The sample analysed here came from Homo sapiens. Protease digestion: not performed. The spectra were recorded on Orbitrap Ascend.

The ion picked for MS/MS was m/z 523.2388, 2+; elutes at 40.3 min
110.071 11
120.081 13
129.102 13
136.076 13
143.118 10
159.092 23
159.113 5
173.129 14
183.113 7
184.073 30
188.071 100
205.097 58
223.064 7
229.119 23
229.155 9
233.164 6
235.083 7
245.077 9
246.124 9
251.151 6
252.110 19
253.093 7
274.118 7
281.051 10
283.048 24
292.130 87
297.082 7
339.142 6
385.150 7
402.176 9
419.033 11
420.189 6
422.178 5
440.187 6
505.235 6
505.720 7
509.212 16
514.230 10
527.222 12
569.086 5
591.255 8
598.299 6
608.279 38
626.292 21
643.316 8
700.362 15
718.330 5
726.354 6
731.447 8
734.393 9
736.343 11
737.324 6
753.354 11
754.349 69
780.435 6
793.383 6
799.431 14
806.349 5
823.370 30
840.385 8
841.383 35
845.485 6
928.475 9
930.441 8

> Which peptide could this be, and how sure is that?
1. NHSTSVQSW (very strong)

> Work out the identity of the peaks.
292.13 = y2, 754.35 = b7, 205.10 = y1, 608.28 = b6-18, 841.38 = b8, 823.37 = b8-18, 159.09 = immonium W, 626.29 = b6, 252.11 = b2, 509.21 = b5-18, 527.22 = b5, 736.34 = b7-18, 110.07 = immonium H, 514.23 = prec-18^2+, 402.18 = y3-18, 274.12 = y2-18, 235.08 = b2-17, 339.14 = b3, 726.35 = a7, 598.30 = a6, 440.19 = b4, 737.32 = b7-17, 420.19 = y3, 422.18 = b4-18

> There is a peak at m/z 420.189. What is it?
You are looking at y3 at m/z 420.189, which corresponds to the last 3 residues (QSW), charge 1+.

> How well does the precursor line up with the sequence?
Error +0.5 ppm vs. calculated m/z 523.2385.